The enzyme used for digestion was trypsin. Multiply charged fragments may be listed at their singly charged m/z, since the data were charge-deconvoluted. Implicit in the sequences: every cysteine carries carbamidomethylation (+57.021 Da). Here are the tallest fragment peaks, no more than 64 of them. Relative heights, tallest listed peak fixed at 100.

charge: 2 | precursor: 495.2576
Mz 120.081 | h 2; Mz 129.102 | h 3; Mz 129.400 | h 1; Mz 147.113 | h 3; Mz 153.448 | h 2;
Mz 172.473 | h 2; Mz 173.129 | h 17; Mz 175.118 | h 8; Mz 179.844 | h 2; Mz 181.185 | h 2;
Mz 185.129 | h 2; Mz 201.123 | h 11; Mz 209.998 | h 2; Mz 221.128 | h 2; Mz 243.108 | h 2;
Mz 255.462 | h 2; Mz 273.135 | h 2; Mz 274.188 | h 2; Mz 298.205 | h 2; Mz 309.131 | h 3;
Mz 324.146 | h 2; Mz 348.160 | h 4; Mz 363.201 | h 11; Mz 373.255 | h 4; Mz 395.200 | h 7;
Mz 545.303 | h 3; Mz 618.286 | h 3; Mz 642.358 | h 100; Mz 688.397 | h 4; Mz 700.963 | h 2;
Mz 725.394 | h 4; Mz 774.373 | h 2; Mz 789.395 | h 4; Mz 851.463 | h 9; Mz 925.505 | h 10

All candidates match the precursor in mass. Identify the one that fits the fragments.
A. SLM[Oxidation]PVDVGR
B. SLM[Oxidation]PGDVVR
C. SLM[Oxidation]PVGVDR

The answer is B. The matched b and y ions number 7 for A, 9 for B and 7 for C.

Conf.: very strong
Fragment ions: 175.118 -> y1 | 274.188 -> y2 | 373.255 -> y3 | 545.303 -> y5 | 642.358 -> y6 | 789.395 -> y7 | 395.200 -> y7++ | 201.123 -> b2 | 348.160 -> b3 | 725.394 -> y7-CH4SO | 363.201 -> y7-CH4SO++ | 173.129 -> a2